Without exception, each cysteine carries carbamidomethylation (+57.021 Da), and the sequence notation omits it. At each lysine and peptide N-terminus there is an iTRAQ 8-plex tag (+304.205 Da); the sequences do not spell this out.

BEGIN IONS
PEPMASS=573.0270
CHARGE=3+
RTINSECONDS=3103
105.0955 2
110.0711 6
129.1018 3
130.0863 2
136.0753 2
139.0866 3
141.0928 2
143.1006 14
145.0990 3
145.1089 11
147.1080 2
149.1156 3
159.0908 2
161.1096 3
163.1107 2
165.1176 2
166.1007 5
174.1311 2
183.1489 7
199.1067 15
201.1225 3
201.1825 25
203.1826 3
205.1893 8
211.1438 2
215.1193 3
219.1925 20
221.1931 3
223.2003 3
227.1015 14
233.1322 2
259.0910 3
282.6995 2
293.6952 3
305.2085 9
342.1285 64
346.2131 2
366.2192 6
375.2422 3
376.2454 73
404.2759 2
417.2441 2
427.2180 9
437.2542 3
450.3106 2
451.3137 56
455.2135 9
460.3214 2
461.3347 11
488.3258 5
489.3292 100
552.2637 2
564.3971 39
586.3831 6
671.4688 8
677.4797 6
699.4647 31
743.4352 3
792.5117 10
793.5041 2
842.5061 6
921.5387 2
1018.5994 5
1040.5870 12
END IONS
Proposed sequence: AIPLPEDIIK
Posterior probability: 99%
Also possible: none
Calculated mass: 1716.0647 Da
Share of listed intensity explained: 70%
Protein match: Liver-type fatty acid-binding protein (L-FABP, A8WCI7)
Position in protein: 21-30
Taxon: Ctenopharyngodon idella
Observed mass: 1716.059 Da
Annotation: 183.1489 -> internal IP-CO | 199.1067 -> internal PE-CO | 211.1438 -> internal IP | 227.1015 -> internal PE | 282.6995 -> y2^2 | 305.2085 -> whole tag | 342.1285 -> internal PED | 376.2454 -> b1 | 451.3137 -> y1 | 461.3347 -> a2 | 489.3292 -> b2 | 552.2637 -> internal PLPED | 564.3971 -> y2 | 586.3831 -> b3 | 671.4688 -> a4 | 677.4797 -> y3 | 699.4647 -> b4 | 792.5117 -> y4 | 921.5387 -> y5 | 1018.5994 -> y6 | 1040.5870 -> b7

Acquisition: For digestion, trypsin was used. Instrument for these spectra: Q Exactive.